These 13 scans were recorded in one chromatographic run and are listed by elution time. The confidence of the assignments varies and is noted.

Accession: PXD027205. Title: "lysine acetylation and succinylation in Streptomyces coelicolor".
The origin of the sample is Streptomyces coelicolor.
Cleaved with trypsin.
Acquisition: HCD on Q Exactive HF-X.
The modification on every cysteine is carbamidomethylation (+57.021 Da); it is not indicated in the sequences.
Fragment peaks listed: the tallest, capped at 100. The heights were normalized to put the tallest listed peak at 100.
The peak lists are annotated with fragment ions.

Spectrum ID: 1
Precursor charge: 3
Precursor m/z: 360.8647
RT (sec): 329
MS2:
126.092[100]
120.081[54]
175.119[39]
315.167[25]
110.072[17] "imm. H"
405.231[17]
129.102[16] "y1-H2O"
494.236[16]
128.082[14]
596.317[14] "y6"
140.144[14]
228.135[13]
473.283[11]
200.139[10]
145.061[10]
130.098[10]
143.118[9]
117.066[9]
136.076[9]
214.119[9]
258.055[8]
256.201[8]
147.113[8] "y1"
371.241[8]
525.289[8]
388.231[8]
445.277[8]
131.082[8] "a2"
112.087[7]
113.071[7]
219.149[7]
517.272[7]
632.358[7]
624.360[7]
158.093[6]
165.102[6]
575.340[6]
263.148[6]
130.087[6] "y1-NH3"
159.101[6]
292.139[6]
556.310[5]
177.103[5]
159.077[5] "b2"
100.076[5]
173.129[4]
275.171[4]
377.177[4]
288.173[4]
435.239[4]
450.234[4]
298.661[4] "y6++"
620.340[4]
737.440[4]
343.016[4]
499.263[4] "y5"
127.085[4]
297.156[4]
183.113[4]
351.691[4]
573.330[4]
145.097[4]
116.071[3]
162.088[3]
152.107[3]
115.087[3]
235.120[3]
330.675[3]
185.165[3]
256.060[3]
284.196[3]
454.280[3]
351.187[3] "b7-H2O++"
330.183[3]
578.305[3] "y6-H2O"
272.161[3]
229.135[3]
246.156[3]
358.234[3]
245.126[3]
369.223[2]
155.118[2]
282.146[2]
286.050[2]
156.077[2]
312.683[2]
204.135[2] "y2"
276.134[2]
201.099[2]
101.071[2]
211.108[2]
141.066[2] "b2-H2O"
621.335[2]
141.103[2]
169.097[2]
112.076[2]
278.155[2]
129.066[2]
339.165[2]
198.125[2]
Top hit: GTVNLPHGTGK, 55%

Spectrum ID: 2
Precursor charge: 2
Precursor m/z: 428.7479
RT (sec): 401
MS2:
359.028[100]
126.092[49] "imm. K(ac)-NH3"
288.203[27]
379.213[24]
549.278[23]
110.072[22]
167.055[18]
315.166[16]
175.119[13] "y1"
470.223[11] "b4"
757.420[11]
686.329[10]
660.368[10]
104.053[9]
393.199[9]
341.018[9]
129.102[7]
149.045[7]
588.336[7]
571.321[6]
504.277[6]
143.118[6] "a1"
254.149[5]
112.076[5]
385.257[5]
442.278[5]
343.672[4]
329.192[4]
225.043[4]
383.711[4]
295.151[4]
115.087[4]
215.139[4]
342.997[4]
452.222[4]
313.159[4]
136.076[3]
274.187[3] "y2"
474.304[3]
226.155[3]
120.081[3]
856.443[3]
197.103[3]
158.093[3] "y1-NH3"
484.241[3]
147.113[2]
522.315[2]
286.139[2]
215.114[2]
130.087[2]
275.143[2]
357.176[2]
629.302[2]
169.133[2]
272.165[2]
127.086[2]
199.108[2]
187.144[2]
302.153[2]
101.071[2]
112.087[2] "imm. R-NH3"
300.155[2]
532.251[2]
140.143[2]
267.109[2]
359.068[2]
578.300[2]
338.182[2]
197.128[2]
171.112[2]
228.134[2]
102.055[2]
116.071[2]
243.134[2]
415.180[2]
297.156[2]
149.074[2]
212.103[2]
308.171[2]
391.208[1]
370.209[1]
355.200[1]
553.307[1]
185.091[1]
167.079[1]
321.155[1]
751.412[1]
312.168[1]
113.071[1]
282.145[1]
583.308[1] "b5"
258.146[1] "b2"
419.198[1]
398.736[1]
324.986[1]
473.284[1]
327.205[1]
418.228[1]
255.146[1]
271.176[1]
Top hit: K(+42.01)SDPLVR, 30%

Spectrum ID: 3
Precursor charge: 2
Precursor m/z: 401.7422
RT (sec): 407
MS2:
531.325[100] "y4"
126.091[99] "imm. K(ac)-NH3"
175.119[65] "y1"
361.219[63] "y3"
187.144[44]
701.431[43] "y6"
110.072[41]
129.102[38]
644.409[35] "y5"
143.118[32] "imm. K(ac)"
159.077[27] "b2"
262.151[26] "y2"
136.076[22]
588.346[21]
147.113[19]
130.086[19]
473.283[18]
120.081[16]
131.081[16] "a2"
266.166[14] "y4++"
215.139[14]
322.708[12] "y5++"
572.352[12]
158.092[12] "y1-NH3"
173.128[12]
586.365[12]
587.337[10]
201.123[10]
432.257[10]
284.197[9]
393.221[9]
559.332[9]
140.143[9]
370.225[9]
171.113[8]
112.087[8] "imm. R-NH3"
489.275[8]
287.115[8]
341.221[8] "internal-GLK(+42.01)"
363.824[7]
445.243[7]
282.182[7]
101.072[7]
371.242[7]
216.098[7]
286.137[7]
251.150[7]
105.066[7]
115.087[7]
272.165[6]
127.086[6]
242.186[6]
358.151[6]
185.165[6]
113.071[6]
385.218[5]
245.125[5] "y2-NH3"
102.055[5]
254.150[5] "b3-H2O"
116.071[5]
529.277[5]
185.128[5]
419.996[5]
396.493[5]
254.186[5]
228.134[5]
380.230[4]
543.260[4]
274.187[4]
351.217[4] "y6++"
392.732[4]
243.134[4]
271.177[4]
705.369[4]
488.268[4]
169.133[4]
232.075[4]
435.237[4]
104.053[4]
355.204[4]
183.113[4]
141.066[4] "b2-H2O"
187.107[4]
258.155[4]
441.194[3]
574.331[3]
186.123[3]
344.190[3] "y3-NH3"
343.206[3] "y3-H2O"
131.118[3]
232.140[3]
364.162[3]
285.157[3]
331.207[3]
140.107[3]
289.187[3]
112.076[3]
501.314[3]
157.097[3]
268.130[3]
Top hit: TGLK(+42.01)VSR, 95%
PTMs: acetylation on K4
Formula: C34H63N11O11
Monoisotopic mass: 801.4709 Da
Stretches of unproven order: none

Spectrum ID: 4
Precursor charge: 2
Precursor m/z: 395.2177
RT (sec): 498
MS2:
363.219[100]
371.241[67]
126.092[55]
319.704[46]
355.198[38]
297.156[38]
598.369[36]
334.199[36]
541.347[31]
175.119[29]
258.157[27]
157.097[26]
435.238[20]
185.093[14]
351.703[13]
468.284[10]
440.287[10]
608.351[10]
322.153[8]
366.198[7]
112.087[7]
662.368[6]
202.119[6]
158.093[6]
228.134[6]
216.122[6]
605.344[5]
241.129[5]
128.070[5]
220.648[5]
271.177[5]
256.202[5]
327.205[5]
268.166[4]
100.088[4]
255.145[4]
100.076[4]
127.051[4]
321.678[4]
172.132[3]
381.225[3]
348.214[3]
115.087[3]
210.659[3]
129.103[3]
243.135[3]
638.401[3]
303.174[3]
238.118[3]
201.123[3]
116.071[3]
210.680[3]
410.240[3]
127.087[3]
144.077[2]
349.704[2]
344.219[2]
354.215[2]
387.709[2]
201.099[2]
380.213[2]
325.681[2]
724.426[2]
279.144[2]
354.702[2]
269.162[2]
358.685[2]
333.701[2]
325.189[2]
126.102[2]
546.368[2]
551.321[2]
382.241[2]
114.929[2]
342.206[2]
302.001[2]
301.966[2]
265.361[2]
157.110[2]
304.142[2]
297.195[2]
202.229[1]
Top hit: not identified

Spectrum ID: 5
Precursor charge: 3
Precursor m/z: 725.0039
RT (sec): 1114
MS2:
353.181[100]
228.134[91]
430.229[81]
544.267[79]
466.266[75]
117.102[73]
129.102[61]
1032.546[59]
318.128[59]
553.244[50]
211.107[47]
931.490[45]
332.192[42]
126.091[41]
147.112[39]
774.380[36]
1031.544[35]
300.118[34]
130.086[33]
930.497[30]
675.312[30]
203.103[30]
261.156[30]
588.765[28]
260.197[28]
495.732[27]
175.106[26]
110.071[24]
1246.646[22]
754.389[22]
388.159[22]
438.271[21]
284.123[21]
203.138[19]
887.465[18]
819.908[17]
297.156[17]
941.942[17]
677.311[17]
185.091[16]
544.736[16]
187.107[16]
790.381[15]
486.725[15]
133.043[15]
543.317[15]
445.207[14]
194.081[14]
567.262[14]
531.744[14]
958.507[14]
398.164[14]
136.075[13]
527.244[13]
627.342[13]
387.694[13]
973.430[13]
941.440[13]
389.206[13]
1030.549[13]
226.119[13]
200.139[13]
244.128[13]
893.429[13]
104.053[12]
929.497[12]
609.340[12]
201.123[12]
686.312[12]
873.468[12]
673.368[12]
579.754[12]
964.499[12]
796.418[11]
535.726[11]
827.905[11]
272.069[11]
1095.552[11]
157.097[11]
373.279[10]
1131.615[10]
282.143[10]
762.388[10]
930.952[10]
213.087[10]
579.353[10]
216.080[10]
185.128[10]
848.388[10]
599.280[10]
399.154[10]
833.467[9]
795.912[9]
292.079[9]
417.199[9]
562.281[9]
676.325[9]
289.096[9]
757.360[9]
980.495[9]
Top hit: unassigned

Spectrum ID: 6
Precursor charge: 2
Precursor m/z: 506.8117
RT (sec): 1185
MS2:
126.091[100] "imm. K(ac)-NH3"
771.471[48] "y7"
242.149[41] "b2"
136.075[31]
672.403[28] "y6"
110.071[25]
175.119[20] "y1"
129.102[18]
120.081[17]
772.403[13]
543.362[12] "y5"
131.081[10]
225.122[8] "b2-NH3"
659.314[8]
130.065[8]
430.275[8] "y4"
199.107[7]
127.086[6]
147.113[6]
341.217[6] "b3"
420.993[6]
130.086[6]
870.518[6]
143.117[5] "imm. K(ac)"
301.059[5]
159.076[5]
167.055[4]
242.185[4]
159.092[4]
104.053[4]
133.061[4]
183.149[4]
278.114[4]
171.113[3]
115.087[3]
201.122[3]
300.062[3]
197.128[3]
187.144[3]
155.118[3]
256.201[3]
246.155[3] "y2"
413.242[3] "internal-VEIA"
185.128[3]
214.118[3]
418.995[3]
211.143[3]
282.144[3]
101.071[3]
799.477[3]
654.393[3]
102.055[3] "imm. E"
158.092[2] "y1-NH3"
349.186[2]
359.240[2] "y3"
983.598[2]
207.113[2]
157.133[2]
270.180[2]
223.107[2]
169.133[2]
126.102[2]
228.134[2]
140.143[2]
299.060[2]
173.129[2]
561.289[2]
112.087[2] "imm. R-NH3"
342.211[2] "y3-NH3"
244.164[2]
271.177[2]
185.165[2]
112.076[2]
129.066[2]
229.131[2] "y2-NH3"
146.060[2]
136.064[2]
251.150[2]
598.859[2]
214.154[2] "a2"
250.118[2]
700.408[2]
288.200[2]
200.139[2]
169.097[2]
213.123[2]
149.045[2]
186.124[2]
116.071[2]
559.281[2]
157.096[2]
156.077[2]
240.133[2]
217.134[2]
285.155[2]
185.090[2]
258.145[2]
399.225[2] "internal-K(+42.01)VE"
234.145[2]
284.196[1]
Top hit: AK(+42.01)VEIALAR, 98%
PTMs: acetylation on K2
Formula: C45H81N13O13
Monoisotopic mass: 1011.6077 Da
Stretches of unproven order: A1-K2

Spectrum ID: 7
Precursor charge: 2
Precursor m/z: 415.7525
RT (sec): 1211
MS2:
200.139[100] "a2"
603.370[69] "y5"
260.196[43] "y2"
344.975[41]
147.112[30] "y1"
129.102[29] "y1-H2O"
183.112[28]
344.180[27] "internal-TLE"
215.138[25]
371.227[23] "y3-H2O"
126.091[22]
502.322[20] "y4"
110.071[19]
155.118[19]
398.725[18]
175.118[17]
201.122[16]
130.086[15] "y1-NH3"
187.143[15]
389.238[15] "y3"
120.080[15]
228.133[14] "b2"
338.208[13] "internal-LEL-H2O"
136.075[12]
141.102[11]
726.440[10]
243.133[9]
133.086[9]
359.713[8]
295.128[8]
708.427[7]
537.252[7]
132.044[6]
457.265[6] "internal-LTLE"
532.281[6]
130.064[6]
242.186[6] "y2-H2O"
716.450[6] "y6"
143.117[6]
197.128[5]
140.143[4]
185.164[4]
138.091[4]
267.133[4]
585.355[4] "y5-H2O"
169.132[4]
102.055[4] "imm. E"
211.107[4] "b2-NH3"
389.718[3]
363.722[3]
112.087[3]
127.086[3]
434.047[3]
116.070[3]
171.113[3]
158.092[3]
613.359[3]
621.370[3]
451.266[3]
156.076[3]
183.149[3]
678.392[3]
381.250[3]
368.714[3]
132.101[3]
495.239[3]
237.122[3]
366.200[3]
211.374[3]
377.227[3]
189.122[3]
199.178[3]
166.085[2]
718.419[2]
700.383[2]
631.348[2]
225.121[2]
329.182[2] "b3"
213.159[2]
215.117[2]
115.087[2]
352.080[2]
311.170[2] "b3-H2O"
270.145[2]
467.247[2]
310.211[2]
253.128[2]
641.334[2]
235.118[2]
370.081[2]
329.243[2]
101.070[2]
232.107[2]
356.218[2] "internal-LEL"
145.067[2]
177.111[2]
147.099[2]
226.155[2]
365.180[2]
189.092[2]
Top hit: NLTLELK, 95%
PTMs: none
Formula: C37H67N9O12
Monoisotopic mass: 829.4909 Da
Stretches of unproven order: none

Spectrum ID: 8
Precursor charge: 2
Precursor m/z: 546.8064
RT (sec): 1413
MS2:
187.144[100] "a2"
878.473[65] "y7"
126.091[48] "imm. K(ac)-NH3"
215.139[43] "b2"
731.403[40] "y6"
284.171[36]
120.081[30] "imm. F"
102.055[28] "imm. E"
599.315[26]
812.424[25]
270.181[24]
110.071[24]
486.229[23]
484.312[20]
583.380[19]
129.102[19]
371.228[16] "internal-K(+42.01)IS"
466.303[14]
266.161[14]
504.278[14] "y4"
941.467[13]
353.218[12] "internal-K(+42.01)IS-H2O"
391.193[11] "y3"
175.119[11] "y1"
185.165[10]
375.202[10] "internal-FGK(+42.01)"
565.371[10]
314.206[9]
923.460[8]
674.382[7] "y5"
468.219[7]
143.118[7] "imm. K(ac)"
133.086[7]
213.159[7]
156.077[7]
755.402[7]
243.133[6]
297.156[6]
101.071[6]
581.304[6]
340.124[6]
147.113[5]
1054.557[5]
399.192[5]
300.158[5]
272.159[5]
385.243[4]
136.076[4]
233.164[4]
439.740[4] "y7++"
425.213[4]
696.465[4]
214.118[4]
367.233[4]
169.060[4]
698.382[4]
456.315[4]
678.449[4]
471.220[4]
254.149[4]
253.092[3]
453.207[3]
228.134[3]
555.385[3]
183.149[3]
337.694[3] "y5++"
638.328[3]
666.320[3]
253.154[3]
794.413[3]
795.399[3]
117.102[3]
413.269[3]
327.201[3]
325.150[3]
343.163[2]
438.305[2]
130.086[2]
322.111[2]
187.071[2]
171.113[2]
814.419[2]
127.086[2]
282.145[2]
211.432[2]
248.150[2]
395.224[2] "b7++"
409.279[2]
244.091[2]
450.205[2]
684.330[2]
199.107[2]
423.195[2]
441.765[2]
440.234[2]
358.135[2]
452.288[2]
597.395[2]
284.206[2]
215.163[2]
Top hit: TLFGK(+42.01)ISER, 95%
PTMs: acetylation on K5
Formula: C49H81N13O15
Monoisotopic mass: 1091.5975 Da
Stretches of unproven order: T1-L2

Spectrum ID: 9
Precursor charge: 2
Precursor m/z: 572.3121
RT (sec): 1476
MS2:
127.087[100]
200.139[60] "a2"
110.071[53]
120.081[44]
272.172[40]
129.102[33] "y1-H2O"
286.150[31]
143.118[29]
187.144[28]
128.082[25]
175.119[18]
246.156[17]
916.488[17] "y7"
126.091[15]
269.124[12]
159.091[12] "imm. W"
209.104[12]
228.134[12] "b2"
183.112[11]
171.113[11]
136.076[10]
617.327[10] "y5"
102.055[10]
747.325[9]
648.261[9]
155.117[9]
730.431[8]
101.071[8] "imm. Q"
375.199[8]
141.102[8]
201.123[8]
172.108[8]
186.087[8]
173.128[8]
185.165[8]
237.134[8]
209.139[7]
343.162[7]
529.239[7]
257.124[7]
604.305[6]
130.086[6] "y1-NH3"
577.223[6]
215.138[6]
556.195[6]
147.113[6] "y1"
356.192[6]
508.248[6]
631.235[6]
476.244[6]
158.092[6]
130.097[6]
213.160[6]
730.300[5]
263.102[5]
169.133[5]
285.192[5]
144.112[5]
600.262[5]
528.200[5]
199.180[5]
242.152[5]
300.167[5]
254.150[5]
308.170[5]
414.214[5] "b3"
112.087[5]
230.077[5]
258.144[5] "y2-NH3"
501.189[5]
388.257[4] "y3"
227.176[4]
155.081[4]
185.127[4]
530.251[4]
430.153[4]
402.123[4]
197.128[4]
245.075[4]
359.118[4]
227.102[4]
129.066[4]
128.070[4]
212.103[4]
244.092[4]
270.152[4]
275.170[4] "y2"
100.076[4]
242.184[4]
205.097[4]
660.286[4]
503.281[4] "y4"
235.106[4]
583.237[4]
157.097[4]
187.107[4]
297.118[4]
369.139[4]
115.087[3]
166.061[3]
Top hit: NIWINDLQK, 90%
PTMs: none
Formula: C52H82N14O15
Monoisotopic mass: 1142.6084 Da
Stretches of unproven order: N1-I2

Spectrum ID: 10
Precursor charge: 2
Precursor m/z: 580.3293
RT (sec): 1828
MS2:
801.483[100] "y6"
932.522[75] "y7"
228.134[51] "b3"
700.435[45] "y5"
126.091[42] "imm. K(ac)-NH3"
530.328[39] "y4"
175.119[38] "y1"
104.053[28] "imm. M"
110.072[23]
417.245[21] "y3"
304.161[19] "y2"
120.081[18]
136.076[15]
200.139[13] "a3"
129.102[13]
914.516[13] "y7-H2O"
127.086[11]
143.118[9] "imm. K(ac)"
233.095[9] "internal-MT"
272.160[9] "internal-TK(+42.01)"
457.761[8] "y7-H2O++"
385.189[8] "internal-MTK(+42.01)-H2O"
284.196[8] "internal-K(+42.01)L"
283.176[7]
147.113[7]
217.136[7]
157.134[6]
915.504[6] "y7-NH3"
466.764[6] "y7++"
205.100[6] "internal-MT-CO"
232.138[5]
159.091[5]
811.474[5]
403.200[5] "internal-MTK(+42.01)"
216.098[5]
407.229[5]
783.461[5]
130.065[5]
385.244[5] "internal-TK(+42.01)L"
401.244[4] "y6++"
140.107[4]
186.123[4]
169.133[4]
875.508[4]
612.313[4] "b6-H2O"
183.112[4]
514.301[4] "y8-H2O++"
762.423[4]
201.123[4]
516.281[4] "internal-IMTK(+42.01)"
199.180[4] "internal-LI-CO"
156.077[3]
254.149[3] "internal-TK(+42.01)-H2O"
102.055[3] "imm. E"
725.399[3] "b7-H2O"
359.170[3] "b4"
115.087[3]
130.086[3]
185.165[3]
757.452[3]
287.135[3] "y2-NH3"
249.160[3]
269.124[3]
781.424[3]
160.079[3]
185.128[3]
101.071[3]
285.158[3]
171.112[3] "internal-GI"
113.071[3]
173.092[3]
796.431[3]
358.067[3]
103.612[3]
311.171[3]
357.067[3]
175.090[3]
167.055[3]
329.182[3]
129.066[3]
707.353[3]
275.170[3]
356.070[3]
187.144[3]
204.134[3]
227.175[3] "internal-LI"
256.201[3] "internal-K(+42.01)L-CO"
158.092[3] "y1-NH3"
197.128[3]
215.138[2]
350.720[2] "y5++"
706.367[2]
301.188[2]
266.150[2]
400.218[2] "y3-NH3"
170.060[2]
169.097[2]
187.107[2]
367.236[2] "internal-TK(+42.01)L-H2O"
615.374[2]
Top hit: GGIMTK(+42.01)LIER, 98%
PTMs: acetylation on K6
Formula: C50H90N14O15S
Monoisotopic mass: 1158.6431 Da
Stretches of unproven order: G1-I3

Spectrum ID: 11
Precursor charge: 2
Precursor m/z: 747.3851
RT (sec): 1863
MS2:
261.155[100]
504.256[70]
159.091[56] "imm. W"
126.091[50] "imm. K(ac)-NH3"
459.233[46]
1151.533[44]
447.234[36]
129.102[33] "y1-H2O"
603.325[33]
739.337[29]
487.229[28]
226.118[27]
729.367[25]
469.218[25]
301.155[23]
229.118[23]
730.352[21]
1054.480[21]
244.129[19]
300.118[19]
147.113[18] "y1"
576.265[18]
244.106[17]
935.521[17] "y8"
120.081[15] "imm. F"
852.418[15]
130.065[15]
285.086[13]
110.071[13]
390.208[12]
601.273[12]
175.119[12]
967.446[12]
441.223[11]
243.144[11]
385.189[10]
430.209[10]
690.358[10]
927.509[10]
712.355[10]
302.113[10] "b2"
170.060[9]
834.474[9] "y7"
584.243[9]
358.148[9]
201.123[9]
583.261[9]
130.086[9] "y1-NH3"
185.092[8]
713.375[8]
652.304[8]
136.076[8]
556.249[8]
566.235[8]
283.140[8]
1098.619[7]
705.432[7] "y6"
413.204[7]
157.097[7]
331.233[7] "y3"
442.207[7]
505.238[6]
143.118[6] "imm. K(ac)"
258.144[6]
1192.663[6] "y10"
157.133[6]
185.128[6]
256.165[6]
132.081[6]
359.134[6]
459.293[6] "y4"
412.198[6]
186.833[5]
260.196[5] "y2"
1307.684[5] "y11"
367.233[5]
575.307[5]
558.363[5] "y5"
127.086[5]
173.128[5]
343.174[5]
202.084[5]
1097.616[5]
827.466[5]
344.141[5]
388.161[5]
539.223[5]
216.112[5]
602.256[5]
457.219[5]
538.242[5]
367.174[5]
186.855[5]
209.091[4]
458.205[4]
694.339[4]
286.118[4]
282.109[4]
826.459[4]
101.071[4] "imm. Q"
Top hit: WDSK(+42.01)TEFVQAIK, 90%
PTMs: acetylation on K4
Formula: C69H104N16O21
Monoisotopic mass: 1492.7562 Da
Stretches of unproven order: S3-K4

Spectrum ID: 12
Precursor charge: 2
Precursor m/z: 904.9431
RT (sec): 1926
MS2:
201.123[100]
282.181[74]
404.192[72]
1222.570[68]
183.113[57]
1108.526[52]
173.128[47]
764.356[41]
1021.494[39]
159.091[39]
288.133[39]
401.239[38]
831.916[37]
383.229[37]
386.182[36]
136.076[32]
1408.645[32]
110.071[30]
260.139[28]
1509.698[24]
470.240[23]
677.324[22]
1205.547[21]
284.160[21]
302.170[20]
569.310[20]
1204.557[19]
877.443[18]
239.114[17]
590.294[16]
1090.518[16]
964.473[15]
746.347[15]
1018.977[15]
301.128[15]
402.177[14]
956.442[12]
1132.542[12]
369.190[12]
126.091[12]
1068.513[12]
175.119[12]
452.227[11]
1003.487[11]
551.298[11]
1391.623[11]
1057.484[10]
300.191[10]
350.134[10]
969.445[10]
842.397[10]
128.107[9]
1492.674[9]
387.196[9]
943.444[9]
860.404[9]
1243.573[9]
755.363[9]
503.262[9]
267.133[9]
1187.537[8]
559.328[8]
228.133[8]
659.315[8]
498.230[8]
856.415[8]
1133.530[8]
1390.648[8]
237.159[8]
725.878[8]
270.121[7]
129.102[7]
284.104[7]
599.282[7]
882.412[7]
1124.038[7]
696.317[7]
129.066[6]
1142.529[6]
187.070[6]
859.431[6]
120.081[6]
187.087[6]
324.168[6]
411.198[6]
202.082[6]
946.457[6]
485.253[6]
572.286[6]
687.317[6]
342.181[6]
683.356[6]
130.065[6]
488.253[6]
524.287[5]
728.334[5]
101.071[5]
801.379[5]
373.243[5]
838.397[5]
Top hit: not identified

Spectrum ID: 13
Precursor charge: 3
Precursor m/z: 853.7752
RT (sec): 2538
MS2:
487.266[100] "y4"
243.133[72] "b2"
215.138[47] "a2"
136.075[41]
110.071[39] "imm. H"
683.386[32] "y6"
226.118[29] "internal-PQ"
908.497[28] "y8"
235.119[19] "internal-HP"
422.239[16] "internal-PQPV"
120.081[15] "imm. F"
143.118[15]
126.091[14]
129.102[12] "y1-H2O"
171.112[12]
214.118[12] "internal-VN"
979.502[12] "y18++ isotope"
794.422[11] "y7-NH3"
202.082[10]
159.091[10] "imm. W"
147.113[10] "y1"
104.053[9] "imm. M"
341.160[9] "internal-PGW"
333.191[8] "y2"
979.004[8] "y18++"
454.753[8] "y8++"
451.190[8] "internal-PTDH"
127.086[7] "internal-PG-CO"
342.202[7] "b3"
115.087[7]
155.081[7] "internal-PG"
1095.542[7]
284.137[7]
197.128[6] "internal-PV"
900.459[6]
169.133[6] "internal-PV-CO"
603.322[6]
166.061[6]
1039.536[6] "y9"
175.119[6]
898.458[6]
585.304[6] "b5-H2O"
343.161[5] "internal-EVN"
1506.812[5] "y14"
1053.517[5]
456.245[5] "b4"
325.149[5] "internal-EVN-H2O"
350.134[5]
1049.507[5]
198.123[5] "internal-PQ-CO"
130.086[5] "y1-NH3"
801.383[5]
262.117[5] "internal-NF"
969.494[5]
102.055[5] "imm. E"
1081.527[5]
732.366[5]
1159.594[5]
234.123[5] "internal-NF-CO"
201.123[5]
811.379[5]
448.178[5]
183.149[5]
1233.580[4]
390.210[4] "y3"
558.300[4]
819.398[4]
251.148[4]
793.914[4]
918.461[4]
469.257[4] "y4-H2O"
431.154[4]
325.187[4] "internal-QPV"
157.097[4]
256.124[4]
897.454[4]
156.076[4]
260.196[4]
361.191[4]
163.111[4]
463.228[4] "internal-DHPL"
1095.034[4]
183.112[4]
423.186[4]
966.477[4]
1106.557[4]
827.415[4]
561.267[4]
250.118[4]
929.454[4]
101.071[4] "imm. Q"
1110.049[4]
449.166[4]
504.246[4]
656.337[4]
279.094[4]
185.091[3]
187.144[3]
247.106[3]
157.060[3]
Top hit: LEVNFPTDHPLASVMPQPVPGWK, 99%
PTMs: none
Formula: C119H179N29O32S
Monoisotopic mass: 2558.2992 Da
Stretches of unproven order: L1-E2, P6-H9, P10-V14, P16-Q17, P18-V19